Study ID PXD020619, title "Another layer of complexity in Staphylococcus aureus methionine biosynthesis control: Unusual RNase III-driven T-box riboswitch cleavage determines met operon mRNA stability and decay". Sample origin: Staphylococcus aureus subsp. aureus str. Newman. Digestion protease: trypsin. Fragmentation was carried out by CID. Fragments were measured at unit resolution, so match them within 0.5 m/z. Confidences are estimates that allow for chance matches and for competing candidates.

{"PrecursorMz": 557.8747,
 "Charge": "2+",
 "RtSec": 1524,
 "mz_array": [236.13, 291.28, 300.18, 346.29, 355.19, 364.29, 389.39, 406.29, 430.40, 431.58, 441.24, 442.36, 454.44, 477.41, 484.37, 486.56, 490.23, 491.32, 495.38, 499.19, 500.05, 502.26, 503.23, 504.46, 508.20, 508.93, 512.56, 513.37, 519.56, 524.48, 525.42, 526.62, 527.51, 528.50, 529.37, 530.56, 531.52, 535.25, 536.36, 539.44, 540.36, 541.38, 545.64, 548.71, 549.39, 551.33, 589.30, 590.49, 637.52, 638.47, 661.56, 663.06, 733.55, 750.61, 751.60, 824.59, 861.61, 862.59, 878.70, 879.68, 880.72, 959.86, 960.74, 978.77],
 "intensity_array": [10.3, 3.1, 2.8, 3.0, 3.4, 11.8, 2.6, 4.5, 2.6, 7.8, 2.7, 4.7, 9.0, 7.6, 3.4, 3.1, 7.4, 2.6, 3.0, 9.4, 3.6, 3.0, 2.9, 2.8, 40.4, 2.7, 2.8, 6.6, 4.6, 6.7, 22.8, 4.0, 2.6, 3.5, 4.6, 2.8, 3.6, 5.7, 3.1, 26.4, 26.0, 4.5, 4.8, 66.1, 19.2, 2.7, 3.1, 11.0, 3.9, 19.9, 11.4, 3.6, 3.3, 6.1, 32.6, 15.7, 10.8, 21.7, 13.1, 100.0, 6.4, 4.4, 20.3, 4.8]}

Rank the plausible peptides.
VK(+8)QLLAYK(+8)K(+8), 0.99

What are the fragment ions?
[(236.13, "b2"), (291.28, "y2"), (346.29, "b3-H2O"), (364.29, "b3"), (454.44, "y3"), (477.41, "b4"), (508.20, "y8^2"), (525.42, "y4"), (526.62, "y4 13C"), (548.71, "precursor-H2O^2"), (590.49, "b5"), (638.47, "y5"), (661.56, "b6"), (733.55, "y6-H2O"), (751.60, "y6"), (824.59, "b7"), (861.61, "y7-H2O"), (862.59, "y7-NH3"), (879.68, "y7"), (880.72, "y7 13C"), (960.74, "b8")]

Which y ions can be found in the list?
y2, y3, y4, y5, y6, y7 and y8.

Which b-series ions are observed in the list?
b2, b3, b4, b5, b6, b7 and b8.

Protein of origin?
Large ribosomal subunit protein bL35 (rpmI, A6QHL3), residues 58 to 66.